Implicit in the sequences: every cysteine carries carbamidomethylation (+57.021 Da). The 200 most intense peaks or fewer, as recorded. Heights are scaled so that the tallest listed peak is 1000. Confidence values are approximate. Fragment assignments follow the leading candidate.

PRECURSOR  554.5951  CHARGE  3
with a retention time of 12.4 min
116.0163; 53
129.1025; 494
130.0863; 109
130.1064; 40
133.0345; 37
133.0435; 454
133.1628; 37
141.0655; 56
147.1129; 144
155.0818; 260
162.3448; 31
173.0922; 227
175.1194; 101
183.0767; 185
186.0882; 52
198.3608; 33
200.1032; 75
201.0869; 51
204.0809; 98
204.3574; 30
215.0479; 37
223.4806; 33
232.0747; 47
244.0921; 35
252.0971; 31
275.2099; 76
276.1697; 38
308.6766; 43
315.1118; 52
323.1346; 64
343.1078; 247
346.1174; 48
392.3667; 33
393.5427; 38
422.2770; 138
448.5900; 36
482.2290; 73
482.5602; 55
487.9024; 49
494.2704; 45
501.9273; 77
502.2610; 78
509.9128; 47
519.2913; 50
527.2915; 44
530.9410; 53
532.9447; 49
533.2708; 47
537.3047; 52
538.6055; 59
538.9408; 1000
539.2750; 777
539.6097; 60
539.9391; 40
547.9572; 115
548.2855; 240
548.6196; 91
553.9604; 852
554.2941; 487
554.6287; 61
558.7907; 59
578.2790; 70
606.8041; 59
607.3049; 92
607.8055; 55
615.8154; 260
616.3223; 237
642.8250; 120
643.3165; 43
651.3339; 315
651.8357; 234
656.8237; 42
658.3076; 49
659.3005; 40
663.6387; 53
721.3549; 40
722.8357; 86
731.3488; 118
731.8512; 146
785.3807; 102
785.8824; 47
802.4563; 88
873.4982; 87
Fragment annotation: y1 +K 147.11, y2 +K 275.21, y3 +F 422.28, y4 +D 537.30, y6 +HK 802.46, y7 +A 873.50, y8²⁺ +N 494.27, y9²⁺ +E 558.79, y10²⁺ +N 615.82, y11²⁺ +A 651.33, y12²⁺ +C 731.35, y12³⁺ 487.90, b2 +EA 201.09, y1-H2O 129.10, y1-NH3 130.09, y4-H2O 519.29, y10-H2O²⁺ 606.80, y10-NH3²⁺ 607.30, y11-NH3²⁺ 642.83, y12-NH3²⁺ 722.84, b2-H2O 183.08, b3-H2O 343.11, a2 173.09, internal CAN 346.12, imm C(cam) 133.04, y1-H2O+i 130.11, y10-NH3²⁺+i 607.81, y10²⁺+i 616.32, y11²⁺+i 651.84, y12²⁺+i 731.85
Match: EACANENAHKDFKK [secure]
Modifications: only the fixed ones | Chemical formula: C69H108N22O24S | Error: +0.4 ppm | Matched intensity: 42% | Bond coverage: 11 of 13 | Protein: RNA-binding protein FXR1 (FXR1, P51114) | Protein positions: 139-152 | Species: Homo sapiens | Neutral mass: 1660.763 Da

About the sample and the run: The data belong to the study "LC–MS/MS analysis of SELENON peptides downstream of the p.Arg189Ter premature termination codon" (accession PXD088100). The origin of the sample is Homo sapiens. Conditions of this sample: strain: HEK293; material: cultured cells; genotype: expressing SELENON R189* nonsense variant (FLAG-tagged); treatment: sodium selenite; dose: 1 µM; extract: FLAG immunoprecipitation, gel-separated. Cleavage enzyme: trypsin. MS2 spectra: HCD, acquired on Q Exactive.